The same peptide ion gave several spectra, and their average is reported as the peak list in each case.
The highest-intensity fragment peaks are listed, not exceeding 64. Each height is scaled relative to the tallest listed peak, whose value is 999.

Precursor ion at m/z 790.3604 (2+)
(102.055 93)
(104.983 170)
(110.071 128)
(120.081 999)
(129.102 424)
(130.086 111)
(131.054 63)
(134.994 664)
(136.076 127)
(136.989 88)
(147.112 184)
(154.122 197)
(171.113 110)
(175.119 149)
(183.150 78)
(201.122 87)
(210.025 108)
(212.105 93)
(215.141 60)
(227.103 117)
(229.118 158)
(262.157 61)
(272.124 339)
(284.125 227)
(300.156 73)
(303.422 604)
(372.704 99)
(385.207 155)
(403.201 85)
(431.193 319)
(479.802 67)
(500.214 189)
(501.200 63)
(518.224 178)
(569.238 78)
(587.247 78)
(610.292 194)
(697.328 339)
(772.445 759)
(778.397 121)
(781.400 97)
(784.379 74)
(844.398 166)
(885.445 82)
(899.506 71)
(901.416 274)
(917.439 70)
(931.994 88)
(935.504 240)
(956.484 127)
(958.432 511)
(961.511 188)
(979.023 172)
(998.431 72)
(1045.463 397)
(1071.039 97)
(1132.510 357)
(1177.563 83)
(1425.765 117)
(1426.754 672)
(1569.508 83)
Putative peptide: LGGGYSSGGFSGGSFSR
Confidence: 0.99
Chemical formula: C68H98N20O24; Theoretical neutral mass: 1578.7063 Da; Bonds covered: 10 of 16
Fragment matches:
y1	175.12
y2	262.16
y6	610.29
y7	697.33
y8	844.40
y9	901.42
y10	958.43
y11	1045.46
y12	1132.51
b2	171.11
Imm-F	120.08
Imm-Y	136.08

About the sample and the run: Sample organism: Escherichia coli. How were the ions fragmented? By HCD.